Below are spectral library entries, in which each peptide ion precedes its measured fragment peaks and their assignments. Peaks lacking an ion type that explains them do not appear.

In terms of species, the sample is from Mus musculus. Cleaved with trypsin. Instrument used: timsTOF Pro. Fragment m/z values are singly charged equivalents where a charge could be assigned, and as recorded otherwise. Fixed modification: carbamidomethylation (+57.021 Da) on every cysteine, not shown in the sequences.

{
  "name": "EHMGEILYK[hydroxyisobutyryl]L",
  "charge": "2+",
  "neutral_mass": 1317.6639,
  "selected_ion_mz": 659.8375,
  "peak_list": [[973.444,999,"b8"],[810.380,656,"b7"],[1187.577,360,"b9"],[697.299,307,"b6"],[346.231,259,"y2"],[509.295,202,"y3"],[584.213,147,"b5"],[1159.579,143,"a9"],[378.205,84,"int(YK[hydroxyisobutyryl])"],[782.387,78,"a7"],[955.431,54,"b8-H2O"],[566.204,46,"b5-H2O"],[491.286,43,"y3-H2O"],[622.381,43,"y4"],[585.283,34,"b9-H2O 2+"],[679.287,24,"b6-H2O"],[921.516,23,"y7"],[487.232,21,"b8 2+"],[735.458,18,"y5"],[431.197,18,"int(MGEI)"],[1169.567,17,"b9-H2O"]]
}
Reliability: strong